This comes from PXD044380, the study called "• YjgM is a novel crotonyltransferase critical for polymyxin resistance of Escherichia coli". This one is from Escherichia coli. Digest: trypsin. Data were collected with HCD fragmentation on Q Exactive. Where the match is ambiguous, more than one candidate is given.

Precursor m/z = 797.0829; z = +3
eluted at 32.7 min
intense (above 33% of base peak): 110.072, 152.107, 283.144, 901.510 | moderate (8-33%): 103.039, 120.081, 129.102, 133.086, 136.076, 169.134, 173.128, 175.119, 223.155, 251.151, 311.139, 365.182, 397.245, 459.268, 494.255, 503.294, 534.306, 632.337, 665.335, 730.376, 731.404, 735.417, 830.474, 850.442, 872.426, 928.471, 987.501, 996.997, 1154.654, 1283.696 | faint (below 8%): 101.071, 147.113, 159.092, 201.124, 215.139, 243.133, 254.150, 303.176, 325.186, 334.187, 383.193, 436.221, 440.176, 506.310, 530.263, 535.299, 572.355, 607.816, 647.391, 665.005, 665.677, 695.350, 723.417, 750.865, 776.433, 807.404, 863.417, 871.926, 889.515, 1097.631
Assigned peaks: y1 +R = 175.119; y2 +Q = 303.176; y4 +GV = 459.268; y5 +L = 572.355; y6 +Y = 735.417; y7 +D = 850.442; y8 +H = 987.501; y8²⁺ = 494.255; y10²⁺ +NL = 607.816; y11²⁺ +D = 665.335; y13²⁺ +NG = 750.865; y14²⁺ +I = 807.404; y15²⁺ +E = 871.926; y16²⁺ +I = 928.471; y17²⁺ +H = 996.997; y17³⁺ = 665.005; y18³⁺ +K[Crotonyl] = 730.376; b2 +SL = 201.124; b3 +K[Crotonyl] = 397.245; b4 +H = 534.306; b5 +I = 647.391; b6 +E = 776.433; b7 +I = 889.515; y15-NH3²⁺ = 863.417; a2 = 173.128; a4 = 506.310; imm. Q = 101.071; imm. H = 110.072; imm. Y = 136.076; y15²⁺ isotope = 872.426
Shortlist:
* SLK[Crotonyl]HIEINGDNLHDYLGVQR, probability 99%
PTMs: crotonylation on K3; Precursor mass error: +3.5 ppm; Matched intensity: 39%; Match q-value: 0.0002; Taxon: Escherichia coli; Residues the ladder does not order: S1-L2, N8-G9, N11-L12, G17-V18